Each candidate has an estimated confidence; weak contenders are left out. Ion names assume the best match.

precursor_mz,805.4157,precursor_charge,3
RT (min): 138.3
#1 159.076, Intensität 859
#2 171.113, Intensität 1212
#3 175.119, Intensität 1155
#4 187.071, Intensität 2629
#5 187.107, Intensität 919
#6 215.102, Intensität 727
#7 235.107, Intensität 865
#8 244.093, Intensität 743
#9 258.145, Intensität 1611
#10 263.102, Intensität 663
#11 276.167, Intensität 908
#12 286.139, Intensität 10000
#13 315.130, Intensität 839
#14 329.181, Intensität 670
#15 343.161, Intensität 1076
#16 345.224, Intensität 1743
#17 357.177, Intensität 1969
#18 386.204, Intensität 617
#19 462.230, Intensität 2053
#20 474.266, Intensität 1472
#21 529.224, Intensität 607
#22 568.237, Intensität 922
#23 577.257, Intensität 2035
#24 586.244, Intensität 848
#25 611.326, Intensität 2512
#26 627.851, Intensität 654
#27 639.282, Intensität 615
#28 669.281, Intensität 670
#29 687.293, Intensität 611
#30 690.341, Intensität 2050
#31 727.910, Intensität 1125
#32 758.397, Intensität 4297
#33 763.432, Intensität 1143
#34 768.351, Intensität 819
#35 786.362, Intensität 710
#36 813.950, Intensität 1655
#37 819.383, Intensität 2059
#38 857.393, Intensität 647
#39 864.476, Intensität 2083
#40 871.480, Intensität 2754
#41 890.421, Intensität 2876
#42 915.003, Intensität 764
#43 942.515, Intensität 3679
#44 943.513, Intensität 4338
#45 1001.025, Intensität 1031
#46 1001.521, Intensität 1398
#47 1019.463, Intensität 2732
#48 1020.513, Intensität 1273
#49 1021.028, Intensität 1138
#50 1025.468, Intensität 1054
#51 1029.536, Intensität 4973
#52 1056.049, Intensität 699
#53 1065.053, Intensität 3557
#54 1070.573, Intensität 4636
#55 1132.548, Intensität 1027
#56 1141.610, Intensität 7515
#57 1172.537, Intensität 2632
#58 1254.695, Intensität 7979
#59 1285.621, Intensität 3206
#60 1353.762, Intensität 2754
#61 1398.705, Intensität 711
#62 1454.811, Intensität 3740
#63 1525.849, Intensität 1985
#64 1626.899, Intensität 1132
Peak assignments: 159.076 is a2+; 171.113 is internal VA; 175.119 is y1+; 187.071 is b2+; 187.107 is internal DV-CO; 215.102 is internal DV; 244.093 is internal AGD; 258.145 is a3+; 286.139 is b3+; 329.181 is a4+; 343.161 is internal DVAG; 345.224 is y3+; 357.177 is b4+; 474.266 is y4+; 529.224 is b6+; 568.237 is b7-H2O+; 586.244 is b7+; 611.326 is y5+; 627.851 is y11++; 669.281 is b8-H2O+; 687.293 is b8+; 727.910 is y13++; 758.397 is y6+; 763.432 is y14++; 813.950 is y15++; 864.476 is y16++; 871.480 is y7+; 915.003 is y17++; 942.515 is y8+; 943.513 is y18++; 1001.025 is y19++; 1001.521 is y19++ isotope; 1021.028 is y20-NH3++; 1029.536 is y20++; 1056.049 is y21-H2O++; 1065.053 is y21++; 1070.573 is y9+; 1141.610 is y10+; 1254.695 is y11+; 1353.762 is y12+; 1454.811 is y13+; 1525.849 is y14+; 1626.899 is y15+
Best candidate: ADVAGDGTTTATVLAQAIFHEGLR
Assignment confidence: near certain
Mods: none; Formula: C104H168N30O36; Theoretical neutral mass: 2413.2238 Da; Matched intensity: 76%; Source protein: Chaperonin GroEL (groEL, O67943); Position in protein: 82-105; Taxon: Aquifex aeolicus; Termini: one end was not made by the enzyme

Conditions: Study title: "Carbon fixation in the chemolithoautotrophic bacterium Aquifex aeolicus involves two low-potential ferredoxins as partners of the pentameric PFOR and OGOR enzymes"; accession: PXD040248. The sample derives from Aquifex aeolicus. Sample details: strain: VF5; material: cells; medium: SME mineral medium with thiosulfate under H2/CO2; time: late exponential phase; extract: total protein extract (5% SDS), S-Trap digestion. The peptides result from digestion with trypsin. Spectra from Q Exactive, fragmentation method HCD.